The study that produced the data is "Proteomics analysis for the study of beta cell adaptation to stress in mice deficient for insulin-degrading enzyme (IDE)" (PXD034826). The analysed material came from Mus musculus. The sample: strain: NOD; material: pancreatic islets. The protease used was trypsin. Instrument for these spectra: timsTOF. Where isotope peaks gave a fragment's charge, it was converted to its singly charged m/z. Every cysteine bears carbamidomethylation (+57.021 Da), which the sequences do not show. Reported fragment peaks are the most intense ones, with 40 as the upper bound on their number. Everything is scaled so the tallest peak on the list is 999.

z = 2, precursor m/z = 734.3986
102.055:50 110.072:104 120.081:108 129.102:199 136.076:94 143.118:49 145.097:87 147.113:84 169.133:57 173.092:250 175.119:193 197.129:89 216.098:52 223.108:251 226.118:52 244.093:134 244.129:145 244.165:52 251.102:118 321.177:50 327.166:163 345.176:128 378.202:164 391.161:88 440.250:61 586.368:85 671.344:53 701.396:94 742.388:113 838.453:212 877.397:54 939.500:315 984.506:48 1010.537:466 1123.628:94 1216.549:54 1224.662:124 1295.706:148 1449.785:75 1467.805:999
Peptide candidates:
1. TAATIATHDLQAVR (0.99)
Mods: none | Formula: C62H106N20O21 | Calculated monoisotopic mass: 1466.7841 Da | Error: -1.0 ppm | Explained intensity: 47% | Precursor neutral mass: 1466.783 Da
Identified fragments:
| m/z | ion |
|---|---|
| 175.119 | y1 |
| 586.368 | y5 |
| 701.396 | y6 |
| 838.453 | y7 |
| 939.500 | y8 |
| 1010.537 | y9 |
| 1123.628 | y10 |
| 1224.662 | y11 |
| 1295.706 | y12 |
| 173.092 | b2 |
| 244.129 | b3 |
| 345.176 | b4 |
| 226.118 | b3-H2O |
| 327.166 | b4-H2O |
| 440.250 | b5-H2O |
| 145.097 | a2 |
| 110.072 | Imm-H |